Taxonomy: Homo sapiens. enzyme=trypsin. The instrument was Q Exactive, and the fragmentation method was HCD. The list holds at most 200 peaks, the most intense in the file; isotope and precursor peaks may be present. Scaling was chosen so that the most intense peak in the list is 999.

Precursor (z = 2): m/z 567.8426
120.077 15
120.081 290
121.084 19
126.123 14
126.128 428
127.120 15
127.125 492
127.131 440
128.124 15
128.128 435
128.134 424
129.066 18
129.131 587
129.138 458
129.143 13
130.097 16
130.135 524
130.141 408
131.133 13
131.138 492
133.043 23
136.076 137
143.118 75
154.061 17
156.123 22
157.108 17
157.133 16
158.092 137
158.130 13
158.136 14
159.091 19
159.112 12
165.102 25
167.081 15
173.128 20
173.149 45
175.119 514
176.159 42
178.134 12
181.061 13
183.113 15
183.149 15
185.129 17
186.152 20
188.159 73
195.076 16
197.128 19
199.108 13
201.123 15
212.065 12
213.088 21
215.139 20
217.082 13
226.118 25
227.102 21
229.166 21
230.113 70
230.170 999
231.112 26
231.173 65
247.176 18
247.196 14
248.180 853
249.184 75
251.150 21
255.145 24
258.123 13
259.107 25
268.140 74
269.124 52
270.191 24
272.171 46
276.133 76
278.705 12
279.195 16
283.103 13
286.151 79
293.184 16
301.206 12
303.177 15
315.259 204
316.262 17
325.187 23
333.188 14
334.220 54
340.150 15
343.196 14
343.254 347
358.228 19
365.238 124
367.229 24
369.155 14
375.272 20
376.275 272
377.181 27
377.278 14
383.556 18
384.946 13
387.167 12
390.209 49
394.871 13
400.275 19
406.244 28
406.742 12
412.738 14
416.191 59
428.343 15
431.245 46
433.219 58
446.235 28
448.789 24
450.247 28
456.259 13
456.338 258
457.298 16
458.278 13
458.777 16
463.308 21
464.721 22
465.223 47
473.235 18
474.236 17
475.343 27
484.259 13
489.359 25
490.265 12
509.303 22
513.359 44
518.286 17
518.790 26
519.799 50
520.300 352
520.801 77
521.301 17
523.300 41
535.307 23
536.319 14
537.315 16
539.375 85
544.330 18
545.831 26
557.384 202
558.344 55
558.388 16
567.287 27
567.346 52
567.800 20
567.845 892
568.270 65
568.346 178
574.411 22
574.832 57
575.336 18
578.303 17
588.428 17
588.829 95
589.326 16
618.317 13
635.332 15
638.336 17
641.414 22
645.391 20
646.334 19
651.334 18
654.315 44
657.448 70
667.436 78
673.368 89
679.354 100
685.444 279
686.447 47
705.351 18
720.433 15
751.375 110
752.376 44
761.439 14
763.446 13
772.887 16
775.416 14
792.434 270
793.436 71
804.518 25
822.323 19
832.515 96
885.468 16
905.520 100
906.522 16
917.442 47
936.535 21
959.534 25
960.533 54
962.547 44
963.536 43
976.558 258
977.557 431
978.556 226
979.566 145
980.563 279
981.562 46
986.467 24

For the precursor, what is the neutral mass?
From (m/z − 1.00728) × 2 we get 1133.671 Da.

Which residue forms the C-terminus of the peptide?
Arginine [R].

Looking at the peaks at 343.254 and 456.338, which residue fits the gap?
Here the gap is 113.084, a match for leucine or isoleucine (L/I) with its residue mass of 113.084.

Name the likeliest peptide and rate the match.
[TMT6plex]-IITQFQR, probability 0.99

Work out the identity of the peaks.
120.081: immonium F; 121.084: immonium F 13C; 126.123: reporter; 126.128: reporter; 127.120: reporter; 127.125: reporter; 127.131: reporter; 128.124: reporter; 128.128: reporter; 128.134: reporter; 129.131: reporter; 129.138: reporter; 129.143: reporter; 130.135: reporter; 130.141: reporter; 131.133: reporter; 131.138: reporter; 157.108: y1-18; 158.092: y1-17; 175.119: y1; 230.170: cleaved tag; 231.173: cleaved tag 13C; 286.151: y2-17; 303.177: y2; 315.259: a1; 316.262: a1 13C; 325.187: ITQ-18 internal; 343.196: ITQ internal; 343.254: b1; 377.181: TQF internal; 428.343: a2; 433.219: y3-17; 450.247: y3; 456.338: b2; 490.265: ITQF internal; 539.375: b3-18; 557.384: b3; 558.388: b3 13C; 567.845: parent^2; 568.346: parent^2 13C; 578.303: y4; 657.448: a4; 667.436: b4-18; 679.354: y5; 685.444: b4; 686.447: b4 13C; 775.416: y6-17; 792.434: y6; 793.436: y6 13C; 804.518: a5; 832.515: b5

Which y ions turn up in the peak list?
y1, y2, y3, y4, y5 and y6.

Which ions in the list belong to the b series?
b1, b2, b3, b4 and b5.

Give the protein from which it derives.
Apoptotic protease-activating factor 1 (APAF1, O14727), residues 460 to 466.

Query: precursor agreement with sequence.
With a calculated m/z of 567.8453, the error comes to -4.7 ppm.